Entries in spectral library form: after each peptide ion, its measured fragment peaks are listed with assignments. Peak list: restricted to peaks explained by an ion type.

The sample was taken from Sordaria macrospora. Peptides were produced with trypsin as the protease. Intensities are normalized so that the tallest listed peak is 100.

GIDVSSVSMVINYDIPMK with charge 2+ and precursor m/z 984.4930
143.118   10 a2
147.113   11 y1
171.113   12 b2
187.108   15 int. VS
201.105   4 int. PM-CO
215.103   3 int. DV
228.135   3 int. IN
229.100   5 int. PM
278.153   8 y2
284.124   2 int. DVS-H2O
286.139   57 b3
302.134   5 int. DVS
318.147   7 int. VSM
357.211   12 a4
375.206   100 y3
385.208   9 b4
393.138   4 int. NYD
454.227   6 b5-H2O
472.238   8 b5
488.294   22 y4
506.225   12 int. INYD
541.258   9 b6-H2O
559.272   8 b6
603.311   11 y5
640.326   3 b7-H2O
766.373   8 y6
880.431   11 y7
957.461   3 b10-H2O
993.511   21 y8
1092.561   10 y9
1223.610   8 y10
1310.648   38 y11
1409.701   4 y12
1496.734   2 y13
1583.750   6 y14
ID confidence: high, 99%

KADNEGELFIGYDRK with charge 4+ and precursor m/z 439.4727
129.103   21 y1-H2O
130.086   6 y1-NH3
136.076   35 immonium Y
147.113   8 y1
303.213   10 y2
315.167   5 b3
376.209   14 y6²⁺
412.185   21 b4-NH3
429.209   17 b4
558.255   7 b5
581.310   5 y4
638.326   100 y5
751.409   43 y6
857.398   7 b8
898.468   16 y7
ID confidence: high, 99%

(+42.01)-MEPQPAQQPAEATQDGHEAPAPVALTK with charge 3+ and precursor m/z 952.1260
198.124   15 int. PQ-CO
200.103   4 int. AQ
226.118   100 int. PQ
248.160   10 y2
257.124   5 int. QQ
268.166   4 int. APV
297.155   25 int. QPA
303.101   5 b2
337.150   13 int. EPQ-H2O
355.160   4 int. EPQ
361.245   3 y3
394.207   7 int. PQPA
425.214   33 int. QPAQ
432.282   11 y4
522.266   10 int. PQPAQ
628.401   19 y6
650.321   11 int. PQPAQQ
796.491   36 y8
867.528   23 y9
996.571   8 y10
1155.578   7 y23-NH3²⁺
1164.099   14 y23²⁺
1190.650   17 y12
1305.667   5 y13
1433.715   4 y14
1531.655   6 b14-H2O
1532.693   7 b14-NH3
1534.763   10 y15
1605.800   6 y16
1734.860   5 y17
1884.931   3 y19-H2O
1902.933   95 y19
2013.992   16 y20-NH3
2142.034   8 y21-NH3
ID confidence: high, 99%

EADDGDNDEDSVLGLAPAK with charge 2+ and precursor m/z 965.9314
141.102   3 int. AP-CO
147.113   12 y1
169.097   7 int. AP
173.092   5 a2
183.076   8 b2-H2O
201.087   4 b2
218.150   9 y2
231.061   5 int. DD
288.082   6 int. DDG
297.192   5 y3-H2O
298.103   11 b3-H2O
315.202   100 y3
368.229   4 y4-H2O
386.239   70 y4
402.125   3 int. DGDN
403.110   7 int. DDGD
413.127   7 b4-H2O
431.141   2 b4
470.150   5 b5-H2O
474.146   4 int. DNDE
499.324   6 y5
556.345   43 y6
585.176   4 b6-H2O
603.192   4 b6
669.429   36 y7
768.495   9 y8
814.252   7 b8-H2O
815.236   3 b8-NH3
832.258   4 b8
855.530   21 y9
970.555   24 y10
1081.595   5 y11-H2O
1099.600   24 y11
1145.344   4 b11-H2O
1214.628   23 y12
1244.411   3 b12-H2O
1311.633   3 y13-NH3
1328.669   22 y13
1443.689   9 y14
1500.726   17 y15
1615.755   8 y16
ID confidence: high, 99%